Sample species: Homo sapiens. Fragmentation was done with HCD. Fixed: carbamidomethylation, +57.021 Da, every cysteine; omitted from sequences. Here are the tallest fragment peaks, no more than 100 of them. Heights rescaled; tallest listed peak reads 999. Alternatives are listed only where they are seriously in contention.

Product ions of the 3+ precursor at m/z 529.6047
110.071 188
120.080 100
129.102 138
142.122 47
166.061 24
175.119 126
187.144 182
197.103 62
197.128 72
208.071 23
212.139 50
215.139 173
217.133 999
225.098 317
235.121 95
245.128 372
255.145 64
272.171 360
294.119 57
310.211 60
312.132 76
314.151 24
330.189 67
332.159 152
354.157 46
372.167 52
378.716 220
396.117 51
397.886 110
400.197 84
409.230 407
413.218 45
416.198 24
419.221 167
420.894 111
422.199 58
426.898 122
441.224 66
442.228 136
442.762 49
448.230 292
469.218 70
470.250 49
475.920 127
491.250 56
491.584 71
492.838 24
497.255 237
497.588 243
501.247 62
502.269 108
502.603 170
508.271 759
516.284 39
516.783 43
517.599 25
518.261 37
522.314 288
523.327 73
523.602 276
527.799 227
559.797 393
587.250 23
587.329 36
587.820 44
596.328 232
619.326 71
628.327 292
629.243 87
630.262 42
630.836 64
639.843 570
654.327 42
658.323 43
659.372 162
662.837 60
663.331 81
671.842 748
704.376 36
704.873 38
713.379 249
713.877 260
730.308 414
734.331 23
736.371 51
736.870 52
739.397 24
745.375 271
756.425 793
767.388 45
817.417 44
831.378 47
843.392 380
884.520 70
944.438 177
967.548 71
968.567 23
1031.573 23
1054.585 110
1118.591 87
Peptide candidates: {"PFSHSM[Oxidation]KPHLHPR": "high, 99%"}
Modifications: oxidation on M6
Theoretical neutral mass: 1585.7936 Da
Error: -0.8 ppm
Bond coverage: 12 of 12
Protein: Lysozyme g-like protein 2 (LYG2, Q86SG7)
Protein positions: 22-34
Species: Homo sapiens
Residues the ladder does not order: none
Marked peaks:
* 110.071 = H immonium
* 120.080 = F immonium
* 175.119 = y1
* 197.103 = int(SH-CO)
* 217.133 = a2
* 225.098 = int(SH)
* 235.121 = int(PH)
* 245.128 = b2
* 255.145 = y2-NH3
* 272.171 = y2
* 294.119 = int(SHS-H2O)
* 312.132 = int(SHS)
* 314.151 = b3-H2O
* 330.189 = y5++
* 332.159 = b3
* 354.157 = int(FSH-H2O)
* 372.167 = int(FSH)
* 378.716 = y6++
* 409.230 = y3
* 416.198 = b7++
* 419.221 = y10+++
* 441.224 = a4
* 442.762 = y7++
* 448.230 = y11+++
* 469.218 = b4
* 497.255 = y12+++
* 497.588 = y12+++ isotope
* 508.271 = p-CH4SO+++
* 516.284 = y8++
* 516.783 = y8++ isotope
* 522.314 = y4
* 523.602 = p-H2O+++
* 527.799 = y9-CH4SO++
* 559.797 = y9++
* 596.328 = y10-CH4SO++
* 619.326 = y10-H2O++
* 628.327 = y10++
* 639.843 = y11-CH4SO++
* 658.323 = b11++
* 659.372 = y5
* 662.837 = y11-H2O++
* 663.331 = y11-NH3++
* 671.842 = y11++
* 713.379 = y12-CH4SO++
* 713.877 = y12-CH4SO++ isotope
* 736.371 = y12-H2O++
* 736.870 = y12-NH3++
* 739.397 = y6-NH3
* 745.375 = y12++
* 756.425 = y6
* 831.378 = b7
* 884.520 = y7
* 1054.585 = y9-CH4SO
* 1118.591 = y9